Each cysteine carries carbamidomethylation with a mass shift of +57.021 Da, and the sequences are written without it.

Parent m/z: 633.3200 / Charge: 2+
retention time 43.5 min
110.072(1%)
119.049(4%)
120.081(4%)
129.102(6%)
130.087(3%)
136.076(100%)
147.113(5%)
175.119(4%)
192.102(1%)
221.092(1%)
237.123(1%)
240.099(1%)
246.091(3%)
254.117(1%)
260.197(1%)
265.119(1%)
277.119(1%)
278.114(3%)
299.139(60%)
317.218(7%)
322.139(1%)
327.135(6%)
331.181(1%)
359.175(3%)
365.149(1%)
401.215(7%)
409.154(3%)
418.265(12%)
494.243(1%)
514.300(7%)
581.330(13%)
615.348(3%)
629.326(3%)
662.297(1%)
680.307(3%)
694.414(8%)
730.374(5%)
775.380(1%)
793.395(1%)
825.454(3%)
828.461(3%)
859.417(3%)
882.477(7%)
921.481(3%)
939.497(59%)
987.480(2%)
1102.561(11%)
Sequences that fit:
#1 YYGGMIYTGLK (0.90)
Modifications: none
Error: +7.3 ppm
Matched intensity: 84%
Cleavages seen: 10 of 10
Protein match: COP9 signalosome complex subunit 3 (COPS3, Q9UNS2)
Residues: 186-196
Species: Homo sapiens
Assigned peaks:
  147.113 y1
  260.197 y2
  317.218 y3
  418.265 y4
  581.330 y5
  694.414 y6
  825.454 y7
  882.477 y8
  939.497 y9
  1102.561 y10
  327.135 b2
  129.102 y1-H2O
  130.087 y1-NH3
  921.481 y9-H2O
  299.139 a2
  221.092 int(YG)
  237.123 int(YT-CO)
  246.091 int(GGM)
  265.119 int(YT)
  278.114 int(YGG)
  322.139 int(YTG)
  359.175 int(GGMI)
  409.154 int(YGGM)
  136.076 imm. Y

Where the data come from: Species of origin: Homo sapiens. Peptide fragmentation: HCD.